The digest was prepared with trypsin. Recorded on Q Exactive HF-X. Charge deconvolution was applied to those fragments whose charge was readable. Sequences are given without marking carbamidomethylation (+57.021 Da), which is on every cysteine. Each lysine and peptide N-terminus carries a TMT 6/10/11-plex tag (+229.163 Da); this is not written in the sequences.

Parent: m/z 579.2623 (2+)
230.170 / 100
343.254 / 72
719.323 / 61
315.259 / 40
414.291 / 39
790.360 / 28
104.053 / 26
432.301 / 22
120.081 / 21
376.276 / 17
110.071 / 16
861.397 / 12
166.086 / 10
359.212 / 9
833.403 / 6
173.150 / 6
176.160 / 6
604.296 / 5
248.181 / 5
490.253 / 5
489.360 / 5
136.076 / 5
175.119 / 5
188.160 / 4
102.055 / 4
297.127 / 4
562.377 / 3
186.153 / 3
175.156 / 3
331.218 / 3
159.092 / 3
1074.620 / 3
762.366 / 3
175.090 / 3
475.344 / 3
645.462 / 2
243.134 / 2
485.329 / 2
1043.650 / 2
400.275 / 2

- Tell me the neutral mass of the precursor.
  1156.510 Da, found by subtracting 1.00728 from the m/z and multiplying the difference by 2.

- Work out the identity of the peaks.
  - 230.170: whole tag
- 719.323: b4
- 790.360: b5
- 104.053: immonium M
- 120.081: immonium F
- 861.397: b6
- 166.086: y1
- 359.212: b1
- 833.403: a6
- 604.296: b3
- 490.253: b2
- 102.055: immonium E
- 297.127: y2
- 331.218: a1
- 762.366: a5

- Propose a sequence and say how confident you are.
  1) EMNDAAMF - 0.99